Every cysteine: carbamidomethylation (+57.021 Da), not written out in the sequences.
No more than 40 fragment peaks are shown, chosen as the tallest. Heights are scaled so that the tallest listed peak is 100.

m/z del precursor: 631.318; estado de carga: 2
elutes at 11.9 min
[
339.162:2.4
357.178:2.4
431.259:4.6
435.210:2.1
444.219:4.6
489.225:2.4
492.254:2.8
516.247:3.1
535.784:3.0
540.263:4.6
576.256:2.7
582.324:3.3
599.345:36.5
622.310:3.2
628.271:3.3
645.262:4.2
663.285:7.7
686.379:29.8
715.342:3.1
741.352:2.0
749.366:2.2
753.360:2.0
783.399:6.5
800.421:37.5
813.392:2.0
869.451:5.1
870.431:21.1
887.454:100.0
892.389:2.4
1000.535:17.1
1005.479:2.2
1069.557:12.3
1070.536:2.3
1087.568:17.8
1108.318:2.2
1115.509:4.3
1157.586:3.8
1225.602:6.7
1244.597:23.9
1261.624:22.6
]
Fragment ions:
431.26 → y4+
599.35 → y6+ +PA
686.38 → y7+ +S
800.42 → y8+ +N
887.45 → y9+ +S
1000.54 → y10+ +I
1087.57 → y11+ +S
576.26 → b6+
663.29 → b7+ +S
582.32 → y6-NH3+
783.40 → y8-NH3+
870.43 → y9-NH3+
492.25 → y10-NH3++
1069.56 → y11-H2O+
1070.54 → y11-NH3+
357.18 → b4-H2O+
622.31 → prec-H2O++
1261.62 → prec+
Proposed sequence: SSSISNSPAGNLK - 0.99
Modified residues: none | Elemental formula: C51H88N16O21 | Theoretical neutral mass: 1260.6310 Da | Bonds covered: 7 of 12 | Protein: Fatty acid hydroxylase domain-containing protein (PDIGIT_LOCUS9634, A0A9W4XT13) | Location: 401-413 | Protein's organism: Periconia digitata | Measured neutral mass: 1260.621 Da

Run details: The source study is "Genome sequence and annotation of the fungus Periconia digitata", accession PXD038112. Derived from Periconia digitata. Sample details: strain: Y3 (CNCM I-4278); material: mycelium. Digestion protease: trypsin. Spectra from timsTOF Pro.